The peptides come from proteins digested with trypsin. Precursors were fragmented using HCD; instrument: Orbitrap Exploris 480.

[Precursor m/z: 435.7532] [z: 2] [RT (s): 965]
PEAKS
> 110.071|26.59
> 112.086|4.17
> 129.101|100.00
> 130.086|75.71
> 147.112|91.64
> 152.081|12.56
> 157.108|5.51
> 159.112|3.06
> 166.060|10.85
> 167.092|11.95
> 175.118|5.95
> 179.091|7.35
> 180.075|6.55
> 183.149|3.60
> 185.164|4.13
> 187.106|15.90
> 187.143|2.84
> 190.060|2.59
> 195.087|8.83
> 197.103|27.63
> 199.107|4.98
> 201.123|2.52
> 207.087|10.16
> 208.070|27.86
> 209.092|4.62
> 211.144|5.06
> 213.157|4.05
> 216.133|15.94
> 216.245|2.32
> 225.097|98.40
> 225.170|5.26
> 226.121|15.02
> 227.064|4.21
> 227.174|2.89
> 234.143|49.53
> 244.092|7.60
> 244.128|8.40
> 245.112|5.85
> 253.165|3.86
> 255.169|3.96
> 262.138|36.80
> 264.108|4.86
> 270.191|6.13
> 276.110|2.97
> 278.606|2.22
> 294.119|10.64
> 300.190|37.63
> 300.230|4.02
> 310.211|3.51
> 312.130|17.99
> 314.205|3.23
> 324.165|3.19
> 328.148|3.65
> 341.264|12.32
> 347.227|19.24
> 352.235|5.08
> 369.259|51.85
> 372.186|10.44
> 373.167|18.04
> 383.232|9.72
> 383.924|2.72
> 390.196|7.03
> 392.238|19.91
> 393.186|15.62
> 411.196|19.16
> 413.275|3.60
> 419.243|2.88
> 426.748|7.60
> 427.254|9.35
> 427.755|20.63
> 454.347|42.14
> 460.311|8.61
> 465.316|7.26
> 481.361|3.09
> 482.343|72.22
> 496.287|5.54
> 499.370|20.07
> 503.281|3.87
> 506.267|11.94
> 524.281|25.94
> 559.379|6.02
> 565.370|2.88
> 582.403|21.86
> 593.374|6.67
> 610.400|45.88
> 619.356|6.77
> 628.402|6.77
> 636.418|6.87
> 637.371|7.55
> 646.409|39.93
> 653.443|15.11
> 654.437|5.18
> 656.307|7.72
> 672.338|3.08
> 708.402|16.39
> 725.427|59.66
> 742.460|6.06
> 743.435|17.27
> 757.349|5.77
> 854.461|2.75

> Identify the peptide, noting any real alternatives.
SHSVLLSK 99%

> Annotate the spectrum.
110.071 H immonium, 129.101 y1-H2O, 130.086 y1-NH3, 147.112 y1, 197.103 a2, 207.087 b2-H2O, 216.133 y2-H2O, 225.097 b2, 234.143 y2, 294.119 b3-H2O, 300.190 internal SVL, 312.130 b3, 314.205 internal LLS, 324.165 internal HSV, 347.227 y3, 383.232 y7-H2O++, 392.238 y7++, 393.186 b4-H2O, 411.196 b4, 413.275 internal SVLL, 426.748 p-H2O++, 460.311 y4, 496.287 a5, 506.267 b5-H2O, 524.281 b5, 559.379 y5, 619.356 b6-H2O, 628.402 y6-H2O, 646.409 y6

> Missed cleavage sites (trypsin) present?
No missed sites.

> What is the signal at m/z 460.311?
m/z 460.311 is labelled y4, which refers to the last 4 residues (LLSK), charge 1+.

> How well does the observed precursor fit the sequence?
The theoretical m/z is 435.7558, which gives an error of -6.0 ppm.